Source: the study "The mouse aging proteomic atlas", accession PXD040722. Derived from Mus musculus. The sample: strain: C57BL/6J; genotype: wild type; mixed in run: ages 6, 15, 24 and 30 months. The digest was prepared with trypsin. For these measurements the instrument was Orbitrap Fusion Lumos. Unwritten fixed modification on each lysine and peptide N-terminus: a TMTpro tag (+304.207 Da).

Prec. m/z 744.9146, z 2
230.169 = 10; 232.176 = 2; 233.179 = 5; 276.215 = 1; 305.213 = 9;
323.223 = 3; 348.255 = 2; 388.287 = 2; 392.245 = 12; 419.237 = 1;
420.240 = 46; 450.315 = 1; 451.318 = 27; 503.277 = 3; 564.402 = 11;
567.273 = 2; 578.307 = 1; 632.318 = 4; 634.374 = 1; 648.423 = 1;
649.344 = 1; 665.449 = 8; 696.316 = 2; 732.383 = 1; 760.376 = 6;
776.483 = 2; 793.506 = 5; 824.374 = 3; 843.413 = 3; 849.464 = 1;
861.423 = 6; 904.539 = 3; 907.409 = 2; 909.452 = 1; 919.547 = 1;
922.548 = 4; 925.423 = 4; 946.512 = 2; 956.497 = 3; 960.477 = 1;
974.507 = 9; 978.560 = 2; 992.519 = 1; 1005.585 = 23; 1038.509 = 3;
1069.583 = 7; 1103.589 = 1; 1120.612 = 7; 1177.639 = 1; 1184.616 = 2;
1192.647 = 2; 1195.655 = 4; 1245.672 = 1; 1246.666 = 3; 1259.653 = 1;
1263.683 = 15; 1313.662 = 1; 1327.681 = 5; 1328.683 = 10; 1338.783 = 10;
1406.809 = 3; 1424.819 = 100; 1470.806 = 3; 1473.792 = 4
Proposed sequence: N[+0.9840]M[+15.9949]EQTIK
Match confidence: 99%
Also possible: none in contention
Modifications: deamidation on N1 and oxidation on M2
Elemental formula: C51[13C]14H111N11[15N]4O21S
Monoisotopic mass: 1487.8151 Da
Mass error: -0.3 ppm
Backbone bonds with an ion: 6 of 6
Peak identities: intact tag at 305.213 | a1+ at 392.245 | b1+ at 420.240 | y1+ at 451.318 | b2-CH4SO+ at 503.277 | y2+ at 564.402 | b2+ at 567.273 | b3-CH4SO+ at 632.318 | y3-NH3+ at 648.423 | y3+ at 665.449 | b3+ at 696.316 | b4-CH4SO+ at 760.376 | y4-NH3+ at 776.483 | y4+ at 793.506 | b4+ at 824.374 | b5-CH4SO+ at 861.423 | y5-H2O+ at 904.539 | b5-H2O+ at 907.409 | y5+ at 922.548 | b5+ at 925.423 | b6-CH4SO+ at 974.507 | y6-CH4SO+ at 1005.585 | b6+ at 1038.509 | y6+ at 1069.583